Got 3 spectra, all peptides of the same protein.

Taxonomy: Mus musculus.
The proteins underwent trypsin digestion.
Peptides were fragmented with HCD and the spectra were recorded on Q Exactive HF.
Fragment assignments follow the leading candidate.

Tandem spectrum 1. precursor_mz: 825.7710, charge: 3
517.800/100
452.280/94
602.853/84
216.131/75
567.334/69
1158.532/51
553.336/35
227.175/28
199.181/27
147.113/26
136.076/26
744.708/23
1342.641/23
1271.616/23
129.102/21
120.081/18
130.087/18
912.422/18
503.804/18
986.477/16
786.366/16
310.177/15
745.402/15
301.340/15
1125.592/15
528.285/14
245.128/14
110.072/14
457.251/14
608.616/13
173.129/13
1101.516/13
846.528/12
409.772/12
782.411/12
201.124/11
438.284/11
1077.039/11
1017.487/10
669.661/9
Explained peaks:
| m/z | ion |
|---|---|
| 147.113 | y1 |
| 310.177 | y2 |
| 528.285 | y4 |
| 786.366 | y6 |
| 986.477 | y8 |
| 1101.516 | y9 |
| 1158.532 | y10 |
| 1271.616 | y11 |
| 1342.641 | y12 |
| 227.175 | b2 |
| 846.528 | b7 |
| 452.280 | b8^2 |
| 517.800 | b9^2 |
| 567.334 | b10^2 |
| 602.853 | b11^2 |
| 129.102 | y1-18 |
| 130.087 | y1-17 |
| 199.181 | a2 |
| 173.129 | internal-TV-28 |
| 201.124 | internal-TV |
| 110.072 | Imm-H |
| 120.081 | Imm-F |
| 136.076 | Imm-Y |
Possible peptides:
1) ILVLRNHGMVALGDTVEEAFYK - 0.99

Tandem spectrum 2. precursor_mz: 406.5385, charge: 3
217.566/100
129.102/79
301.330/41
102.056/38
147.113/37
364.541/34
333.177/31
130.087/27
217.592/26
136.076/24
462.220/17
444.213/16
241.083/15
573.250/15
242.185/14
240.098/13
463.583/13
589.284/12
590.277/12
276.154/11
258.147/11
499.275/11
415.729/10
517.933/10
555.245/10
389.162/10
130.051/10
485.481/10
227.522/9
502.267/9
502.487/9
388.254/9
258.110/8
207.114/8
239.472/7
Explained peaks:
| m/z | ion |
|---|---|
| 147.113 | y1 |
| 276.154 | y2 |
| 333.177 | y3 |
| 462.220 | y4 |
| 590.277 | y5 |
| 242.185 | b2 |
| 129.102 | y1-18 |
| 130.087 | y1-17 |
| 258.147 | y2-18 |
| 444.213 | y4-18 |
| 573.250 | y5-17 |
| 102.056 | Imm-E |
Possible peptides:
1) KLEQEQEGEK - 0.99

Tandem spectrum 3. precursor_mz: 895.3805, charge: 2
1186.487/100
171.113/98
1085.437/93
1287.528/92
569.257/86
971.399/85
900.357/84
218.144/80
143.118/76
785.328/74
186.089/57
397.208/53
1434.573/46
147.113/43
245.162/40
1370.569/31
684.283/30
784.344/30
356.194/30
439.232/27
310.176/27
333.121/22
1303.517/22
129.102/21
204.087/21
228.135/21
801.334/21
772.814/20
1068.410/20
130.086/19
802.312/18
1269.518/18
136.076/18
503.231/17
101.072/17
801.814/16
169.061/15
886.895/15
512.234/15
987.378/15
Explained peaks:
| m/z | ion |
|---|---|
| 147.113 | y1 |
| 310.176 | y2 |
| 397.208 | y3 |
| 512.234 | y4 |
| 569.257 | y5 |
| 684.283 | y6 |
| 785.328 | y7 |
| 900.357 | y8 |
| 971.399 | y9 |
| 1085.437 | y10 |
| 1186.487 | y11 |
| 1287.528 | y12 |
| 1434.573 | y13 |
| 171.113 | b2 |
| 228.135 | b3 |
| 356.194 | b4 |
| 503.231 | b5 |
| 129.102 | y1-18 |
| 130.086 | y1-17 |
| 1068.410 | y10-17 |
| 1269.518 | y12-18 |
| 1370.569 | y13-64 |
| 772.814 | y14-18^2 |
| 801.814 | y15-17^2 |
| 439.232 | b5-64 |
| 143.118 | a2 |
| 186.089 | internal-GQ |
| 333.121 | internal-GQM(ox) |
| 101.072 | Imm-Q |
| 136.076 | Imm-Y |
| 802.312 | y15-17^2 isotope |
Possible peptides:
1) GLGQM(ox)TTNADTDGDSYK - 0.99

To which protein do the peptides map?
Beta-adducin (Add2, Q9QYB8).

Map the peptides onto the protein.
ILVLRNHGMVALGDTVEEAFYK (284-305), KLEQEQEGEK (576-585), GLGQMTTNADTDGDSYK (664-680).

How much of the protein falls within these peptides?
The sequence coverage is 49 of 725 residues, equal to 7%.